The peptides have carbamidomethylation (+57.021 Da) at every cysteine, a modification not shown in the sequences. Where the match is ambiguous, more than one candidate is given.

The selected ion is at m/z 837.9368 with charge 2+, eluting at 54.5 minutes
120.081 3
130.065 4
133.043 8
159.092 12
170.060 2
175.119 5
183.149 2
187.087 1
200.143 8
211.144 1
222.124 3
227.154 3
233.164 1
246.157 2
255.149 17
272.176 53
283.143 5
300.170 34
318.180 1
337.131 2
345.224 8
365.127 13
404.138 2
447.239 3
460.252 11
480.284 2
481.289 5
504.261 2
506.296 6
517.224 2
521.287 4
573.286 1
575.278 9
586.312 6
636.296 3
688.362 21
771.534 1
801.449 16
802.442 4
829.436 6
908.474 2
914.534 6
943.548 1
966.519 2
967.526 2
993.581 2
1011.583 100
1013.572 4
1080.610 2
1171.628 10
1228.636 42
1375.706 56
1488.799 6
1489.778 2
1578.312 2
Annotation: y9+ at 1011.58, y12+ at 1375.71, a2+ at 272.18, y11+ at 1228.64, b2+ at 300.17, y6+ at 688.36, y7+ at 801.45, internal FGC at 365.13, immonium W at 159.09, y4+ at 460.25, y5+ at 575.28, y3+ at 345.22, immonium C(cam) at 133.04, y13+ at 1488.80, y10++ at 586.31, y8+ at 914.53, y9++ at 506.30, y1+ at 175.12, immonium F at 120.08, b3+ at 447.24, internal PL-CO at 183.15, y2+ at 246.16, b4+ at 504.26, y9-H2O+ at 993.58, internal LFG at 318.18, internal PL at 211.14
Possible identities: {"WLFGCPLLLDDVAR": "99%"}
Modifications: only the fixed ones | Calculated mass: 1673.8599 Da | Explained intensity: 81% | Organism: Homo sapiens

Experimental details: The specimen is from Homo sapiens. Conditions of this sample: run type: fraction series; strain: Hep3B; material: cells; health: hepatocellular carcinoma; method: Q Exactive, data-dependent LC-MS/MS; fraction: fraction 19. The fragmentation method was HCD.